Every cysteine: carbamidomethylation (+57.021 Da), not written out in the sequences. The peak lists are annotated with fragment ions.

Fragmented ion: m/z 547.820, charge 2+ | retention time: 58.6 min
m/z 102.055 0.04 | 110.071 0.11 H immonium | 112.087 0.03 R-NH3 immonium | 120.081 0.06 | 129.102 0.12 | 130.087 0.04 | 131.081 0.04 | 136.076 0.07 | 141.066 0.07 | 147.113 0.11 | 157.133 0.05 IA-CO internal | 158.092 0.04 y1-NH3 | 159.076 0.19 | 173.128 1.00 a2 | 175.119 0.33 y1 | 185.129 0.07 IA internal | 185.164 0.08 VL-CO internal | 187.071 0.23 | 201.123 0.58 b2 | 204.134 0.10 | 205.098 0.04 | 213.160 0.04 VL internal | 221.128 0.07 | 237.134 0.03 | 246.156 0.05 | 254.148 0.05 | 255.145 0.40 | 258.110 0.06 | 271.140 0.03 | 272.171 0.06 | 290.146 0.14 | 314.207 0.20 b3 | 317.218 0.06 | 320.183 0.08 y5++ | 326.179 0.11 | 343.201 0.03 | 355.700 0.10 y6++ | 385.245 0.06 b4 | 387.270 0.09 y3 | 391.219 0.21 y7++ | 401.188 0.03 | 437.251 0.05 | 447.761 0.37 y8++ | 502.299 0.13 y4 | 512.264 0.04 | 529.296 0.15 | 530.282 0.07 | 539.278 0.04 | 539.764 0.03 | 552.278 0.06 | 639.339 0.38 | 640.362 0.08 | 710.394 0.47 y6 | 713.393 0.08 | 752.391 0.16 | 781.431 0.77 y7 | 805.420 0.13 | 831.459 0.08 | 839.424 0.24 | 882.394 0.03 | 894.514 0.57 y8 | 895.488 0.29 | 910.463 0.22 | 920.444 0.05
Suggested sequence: SIIAAHDVLR - confident, 99%
PTMs: none | Calculated monoisotopic mass: 1093.6244 Da | Cleavages seen: 7 of 9 | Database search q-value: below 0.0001 | Precursor neutral mass: 1093.625 Da
Another precursor seems to contribute: GEASLSDVYR, charge 2, m/z 548.77; its peaks: b2 187.071, b3 258.110, y3 437.251, y4 552.278, y6 752.391, y7 839.424, y8 910.463

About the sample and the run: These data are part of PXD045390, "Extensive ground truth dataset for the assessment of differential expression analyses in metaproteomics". Proteins were proteolysed with trypsin. The fragmentation method was HCD, and the measurements were made on Orbitrap Exploris 480.